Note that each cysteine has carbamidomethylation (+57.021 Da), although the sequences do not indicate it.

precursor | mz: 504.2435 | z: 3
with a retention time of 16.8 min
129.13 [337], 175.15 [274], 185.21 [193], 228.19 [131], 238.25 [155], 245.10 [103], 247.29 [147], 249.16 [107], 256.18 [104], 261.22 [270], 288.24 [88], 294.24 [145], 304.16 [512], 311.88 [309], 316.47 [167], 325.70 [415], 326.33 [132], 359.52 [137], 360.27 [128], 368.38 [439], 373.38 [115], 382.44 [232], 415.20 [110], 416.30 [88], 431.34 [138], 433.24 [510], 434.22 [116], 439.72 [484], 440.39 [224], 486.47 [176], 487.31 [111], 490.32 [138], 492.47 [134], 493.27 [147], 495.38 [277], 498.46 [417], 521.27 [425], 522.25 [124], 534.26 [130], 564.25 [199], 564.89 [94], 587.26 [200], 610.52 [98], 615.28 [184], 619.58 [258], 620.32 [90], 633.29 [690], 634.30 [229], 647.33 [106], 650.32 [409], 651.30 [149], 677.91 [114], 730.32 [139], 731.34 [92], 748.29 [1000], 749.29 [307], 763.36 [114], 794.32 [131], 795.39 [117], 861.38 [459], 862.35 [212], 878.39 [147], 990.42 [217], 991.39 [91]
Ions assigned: 294.24 = y2 +M[+15.9949]K; 650.32 = y5 +MPQ; 325.70 = y5^2; 763.36 = y6 +L; 382.44 = y6^2; 990.42 = y8 +LN; 677.91 = y11^2 +GCF; 521.27 = b5; 748.29 = b7 +LN; 861.38 = b8 +L; 431.34 = b8^2; 633.29 = y5-NH3; 730.32 = b7-H2O; 129.13 = a2 or y1-H2O; 498.46 = precursor-H2O^3; 522.25 = b5 iso1; 651.30 = y5 iso1; 749.29 = b7 iso1; 862.35 = b8 iso1; 991.39 = y8 iso1
Suggested sequence: VGGCFLNLMPQM[+15.9949]K
Confidence in the match: 0.50
Runners-up: DKPYVCDICGKR (0.25); VGGCFLNLM[+15.9949]PQMK (0.05); anything else (0.20)
Observed mass: 1509.709 Da

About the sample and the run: The sample derives from Homo sapiens. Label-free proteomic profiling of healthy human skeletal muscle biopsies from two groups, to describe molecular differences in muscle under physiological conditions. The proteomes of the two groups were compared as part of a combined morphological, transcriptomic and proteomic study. The sample: material: skeletal muscle biopsy; clinical group: healthy (no neuromuscular disorder); extract: whole tissue protein lysate, tryptic digest. The peptides come from proteins digested with trypsin. Measured on Orbitrap Fusion Lumos (HCD). Low-resolution MS/MS; allow 0.5 m/z on fragment masses.